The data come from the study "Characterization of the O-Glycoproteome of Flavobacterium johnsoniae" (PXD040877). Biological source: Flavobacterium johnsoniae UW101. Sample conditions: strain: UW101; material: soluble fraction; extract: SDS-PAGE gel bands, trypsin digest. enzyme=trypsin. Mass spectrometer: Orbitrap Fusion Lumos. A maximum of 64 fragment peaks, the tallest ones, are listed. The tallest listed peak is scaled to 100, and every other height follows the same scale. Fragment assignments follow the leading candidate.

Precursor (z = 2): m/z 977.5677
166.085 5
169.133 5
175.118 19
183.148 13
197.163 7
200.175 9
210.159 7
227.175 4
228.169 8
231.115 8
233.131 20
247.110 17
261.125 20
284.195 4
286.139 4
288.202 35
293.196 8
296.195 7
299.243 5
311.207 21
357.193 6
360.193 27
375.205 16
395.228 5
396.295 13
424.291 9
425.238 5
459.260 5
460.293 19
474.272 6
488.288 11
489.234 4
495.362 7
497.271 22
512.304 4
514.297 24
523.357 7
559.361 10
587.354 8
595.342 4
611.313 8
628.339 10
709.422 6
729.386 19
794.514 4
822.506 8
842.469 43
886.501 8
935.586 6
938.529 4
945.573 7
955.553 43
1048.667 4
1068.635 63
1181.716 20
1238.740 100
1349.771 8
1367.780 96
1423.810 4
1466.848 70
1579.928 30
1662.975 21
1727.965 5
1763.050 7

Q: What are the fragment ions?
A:
* 175.12 = y1+ +R
* 288.20 = y2+ +L
* 514.30 = y4+ +PE
* 628.34 = y5+ +N
* 729.39 = y6+ +T
* 842.47 = y7+ +L
* 955.55 = y8+ +I
* 1068.64 = y9+ +L
* 1181.72 = y10+ +I
* 1238.74 = y11+ +G
* 1367.78 = y12+ +E
* 1466.85 = y13+ +V
* 1579.93 = y14+ +I
* 228.17 = b2+ +KV
* 375.21 = b3+ +M(ox)
* 488.29 = b4+ +I
* 587.35 = b5+ +V
* 886.50 = b8+ +EGI
* 497.27 = y4-NH3+
* 611.31 = y5-NH3+
* 938.53 = y8-NH3+
* 1349.77 = y12-H2O+
* 1662.98 = y15-CH4SO+
* 210.16 = b2-H2O+
* 311.21 = b3-CH4SO+
* 357.19 = b3-H2O+
* 424.29 = b4-CH4SO+
* 523.36 = b5-CH4SO+
* 709.42 = b7-CH4SO+
* 822.51 = b8-CH4SO+
* 935.59 = b9-CH4SO+
* 1048.67 = b10-CH4SO+
* 1423.81 = b13-NH3+
* 200.18 = a2+
* 460.29 = a4+
* 559.36 = a5+
* 945.57 = precursor-CH4SO++
* 227.18 = internal IL
* 233.13 = internal M(ox)I-CO
* 247.11 = internal VM(ox)
* 261.13 = internal M(ox)I
* 284.20 = internal GIL
* 286.14 = internal VEG
* 360.19 = internal VM(ox)I
* 459.26 = internal VM(ox)IV
* 489.23 = internal M(ox)IVE

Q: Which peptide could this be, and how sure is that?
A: KVM(ox)IVEGILILTNPELR
Est. probability: 99%

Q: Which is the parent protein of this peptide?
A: Uridine kinase (Fjoh_0011, A5FP18), residues 102 to 118.